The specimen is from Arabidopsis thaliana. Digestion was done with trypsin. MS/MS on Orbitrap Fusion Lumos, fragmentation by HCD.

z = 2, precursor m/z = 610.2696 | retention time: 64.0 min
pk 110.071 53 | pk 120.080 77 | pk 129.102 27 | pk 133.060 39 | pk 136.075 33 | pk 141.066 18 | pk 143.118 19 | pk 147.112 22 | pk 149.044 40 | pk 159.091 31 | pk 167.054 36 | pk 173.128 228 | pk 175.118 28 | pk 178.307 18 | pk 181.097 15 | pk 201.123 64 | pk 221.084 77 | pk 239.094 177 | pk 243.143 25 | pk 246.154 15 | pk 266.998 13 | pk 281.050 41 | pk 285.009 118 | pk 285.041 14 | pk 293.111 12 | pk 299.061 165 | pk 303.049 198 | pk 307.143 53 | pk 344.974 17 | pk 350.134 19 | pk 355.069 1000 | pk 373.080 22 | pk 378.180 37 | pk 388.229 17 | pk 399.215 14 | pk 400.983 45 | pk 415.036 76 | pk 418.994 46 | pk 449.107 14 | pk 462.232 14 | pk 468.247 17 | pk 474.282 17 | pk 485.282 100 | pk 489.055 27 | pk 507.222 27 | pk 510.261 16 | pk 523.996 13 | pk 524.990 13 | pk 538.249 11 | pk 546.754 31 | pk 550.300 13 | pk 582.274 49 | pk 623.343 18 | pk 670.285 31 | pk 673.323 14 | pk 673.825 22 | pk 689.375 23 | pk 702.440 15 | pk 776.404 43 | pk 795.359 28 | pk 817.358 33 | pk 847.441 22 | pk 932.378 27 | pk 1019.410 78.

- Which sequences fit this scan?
  * SLSDFYEAC[Carbamidomethyl]K	0.99

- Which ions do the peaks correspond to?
  120.080 F immonium, 129.102 y1-H2O, 136.075 Y immonium, 147.112 y1, 173.128 a2, 201.123 b2, 307.143 y2, 378.180 y3, 507.222 y4, 670.285 y5, 817.358 y6, 932.378 y7, 1019.410 y8

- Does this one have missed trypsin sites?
  Count: 0.

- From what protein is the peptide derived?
  Putative clathrin assembly protein At2g01600 (At2g01600, Q8LBH2), residues 270 to 279; the same sequence is also encoded elsewhere (other genes: 3).

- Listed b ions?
  b2.